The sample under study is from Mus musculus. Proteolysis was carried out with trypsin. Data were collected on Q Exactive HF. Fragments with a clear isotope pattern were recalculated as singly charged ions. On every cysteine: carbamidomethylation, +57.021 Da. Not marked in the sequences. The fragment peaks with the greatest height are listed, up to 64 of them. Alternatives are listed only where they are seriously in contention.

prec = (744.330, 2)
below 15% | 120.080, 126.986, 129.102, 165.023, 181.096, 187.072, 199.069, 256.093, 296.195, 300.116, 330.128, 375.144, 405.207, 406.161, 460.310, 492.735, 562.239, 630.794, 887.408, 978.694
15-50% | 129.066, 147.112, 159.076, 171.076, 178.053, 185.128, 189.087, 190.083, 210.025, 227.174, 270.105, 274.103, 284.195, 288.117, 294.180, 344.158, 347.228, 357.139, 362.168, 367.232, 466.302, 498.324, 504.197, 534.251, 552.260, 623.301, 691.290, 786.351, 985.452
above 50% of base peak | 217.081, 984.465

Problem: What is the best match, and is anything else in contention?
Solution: TDTGEPTYAEEFK
ID confidence: 99%

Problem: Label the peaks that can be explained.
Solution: 120.080 [F immonium]; 129.102 [y1-H2O+]; 147.112 [y1+]; 189.087 [a2+]; 199.069 [b2-H2O+]; 217.081 [b2+]; 256.093 [DTG-H2O internal]; 270.105 [TGE-H2O internal]; 274.103 [DTG internal]; 288.117 [TGE internal]; 294.180 [y2+]; 300.116 [b3-H2O+]; 330.128 [AEE internal]; 344.158 [PTY-H2O internal]; 357.139 [b4-H2O+]; 362.168 [PTY internal]; 405.207 [y3-H2O+]; 406.161 [EEF internal]; 492.735 [y8++]; 504.197 [b5+]; 534.251 [y4-H2O+]; 552.260 [y4+]; 623.301 [y5+]; 691.290 [PTYAEE internal]; 887.408 [y7+]; 984.465 [y8+]

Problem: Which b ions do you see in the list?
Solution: b2 and b5.